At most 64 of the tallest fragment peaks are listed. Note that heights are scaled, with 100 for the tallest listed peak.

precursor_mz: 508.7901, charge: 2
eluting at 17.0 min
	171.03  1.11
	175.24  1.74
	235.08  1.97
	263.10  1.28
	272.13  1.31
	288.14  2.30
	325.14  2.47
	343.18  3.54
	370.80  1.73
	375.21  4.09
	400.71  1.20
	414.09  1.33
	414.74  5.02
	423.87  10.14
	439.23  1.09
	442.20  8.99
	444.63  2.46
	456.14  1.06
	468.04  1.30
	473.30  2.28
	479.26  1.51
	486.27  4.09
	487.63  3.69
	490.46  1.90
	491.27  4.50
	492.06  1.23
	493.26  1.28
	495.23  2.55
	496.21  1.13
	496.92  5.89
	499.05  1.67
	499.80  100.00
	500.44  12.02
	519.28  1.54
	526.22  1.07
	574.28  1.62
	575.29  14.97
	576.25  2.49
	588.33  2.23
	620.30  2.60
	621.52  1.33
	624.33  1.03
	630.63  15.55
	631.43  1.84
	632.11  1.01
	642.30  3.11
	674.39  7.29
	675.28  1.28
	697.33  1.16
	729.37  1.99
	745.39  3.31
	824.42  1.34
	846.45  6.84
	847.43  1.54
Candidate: VATAVAESIR
Certainty: secure
Precursor error: -0.6 ppm
Share of listed intensity explained: 68%
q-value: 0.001
Matched peaks:
288.14  y_2
325.14  b_4-H2O
343.18  b_4
375.21  y_3
414.74  y_8-H2O++
423.87  y_8++
442.20  b_5
486.27  y_4-H2O
495.23  b_6-H2O
496.21  b_6-H2O isotope
499.80  p-H2O++
575.29  y_5
576.25  y_5 isotope
642.30  b_7
674.39  y_6
675.28  y_6 isotope
745.39  y_7
846.45  y_8
847.43  y_8 isotope

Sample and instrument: Organism(s): Vibrio cholerae. Sample details: strain: N16961 (El Tor O1); material: culture supernatant; genotype: wild type; medium: LB broth; fraction: gel segment 10. The proteins underwent trypsin digestion. Measured on LTQ Orbitrap Velos. Fragment masses are of low resolution, good to about 0.5 m/z.